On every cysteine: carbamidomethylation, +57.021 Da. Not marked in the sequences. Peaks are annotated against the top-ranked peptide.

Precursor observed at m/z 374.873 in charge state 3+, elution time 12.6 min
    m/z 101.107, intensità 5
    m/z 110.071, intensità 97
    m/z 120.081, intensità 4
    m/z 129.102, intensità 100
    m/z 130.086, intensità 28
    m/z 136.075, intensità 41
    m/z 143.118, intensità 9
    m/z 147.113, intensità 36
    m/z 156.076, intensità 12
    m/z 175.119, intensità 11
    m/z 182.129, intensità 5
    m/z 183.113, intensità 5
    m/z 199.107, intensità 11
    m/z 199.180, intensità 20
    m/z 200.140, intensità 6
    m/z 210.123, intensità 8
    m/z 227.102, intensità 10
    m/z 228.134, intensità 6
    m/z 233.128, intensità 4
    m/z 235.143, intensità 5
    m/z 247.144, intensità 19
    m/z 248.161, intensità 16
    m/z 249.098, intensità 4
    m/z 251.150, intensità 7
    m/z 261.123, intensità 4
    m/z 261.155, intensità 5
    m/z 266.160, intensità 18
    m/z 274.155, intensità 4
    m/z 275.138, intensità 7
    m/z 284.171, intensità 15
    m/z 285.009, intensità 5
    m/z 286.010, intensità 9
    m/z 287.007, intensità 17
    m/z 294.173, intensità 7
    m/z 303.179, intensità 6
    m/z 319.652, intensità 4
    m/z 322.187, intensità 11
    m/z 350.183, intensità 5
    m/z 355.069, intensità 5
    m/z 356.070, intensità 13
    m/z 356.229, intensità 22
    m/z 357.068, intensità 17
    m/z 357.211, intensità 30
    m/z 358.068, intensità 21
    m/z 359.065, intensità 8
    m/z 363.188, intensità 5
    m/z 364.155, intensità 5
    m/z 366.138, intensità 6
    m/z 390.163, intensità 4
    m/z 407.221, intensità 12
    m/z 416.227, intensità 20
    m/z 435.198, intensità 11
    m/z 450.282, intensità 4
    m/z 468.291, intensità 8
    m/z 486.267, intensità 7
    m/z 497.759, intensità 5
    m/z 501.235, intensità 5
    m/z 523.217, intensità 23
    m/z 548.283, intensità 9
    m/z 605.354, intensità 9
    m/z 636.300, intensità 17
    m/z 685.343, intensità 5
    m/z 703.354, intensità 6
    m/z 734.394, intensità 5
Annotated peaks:
147.11,y1+
284.17,y2+
468.29,y4+
605.35,y5+
303.18,y5++
734.39,y6+
416.23,y7++
497.76,y8++
129.10,y1-H2O+
130.09,y1-NH3+
266.16,y2-H2O+
450.28,y4-H2O+
407.22,y7-H2O++
274.16,b2-H2O+
275.14,b2-NH3+
501.24,b4-NH3+
319.65,b5-NH3++
101.11,a1+
322.19,HAI internal
390.16,YPE internal
435.20,PEHA internal
548.28,PEHAI internal
685.34,PEHAIH internal
110.07,H immonium
136.08,Y immonium
Match: KYPEHAIHK
Assignment confidence: 99%
Other contenders: none in contention
Calculated mass: 1121.5982 Da
Explained intensity: 54%
Taxon: Homo sapiens
Precursor neutral mass: 1121.597 Da
Order not fixed by the main ion series: A6-I7

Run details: This one is from Homo sapiens. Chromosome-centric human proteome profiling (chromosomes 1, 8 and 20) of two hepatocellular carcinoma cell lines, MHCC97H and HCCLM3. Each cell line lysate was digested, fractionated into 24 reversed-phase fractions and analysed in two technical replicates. Sample details: run type: fraction series; strain: MHCC97H; material: cells; health: hepatocellular carcinoma; method: Q Exactive, data-dependent LC-MS/MS. Ion dissociation was performed by HCD.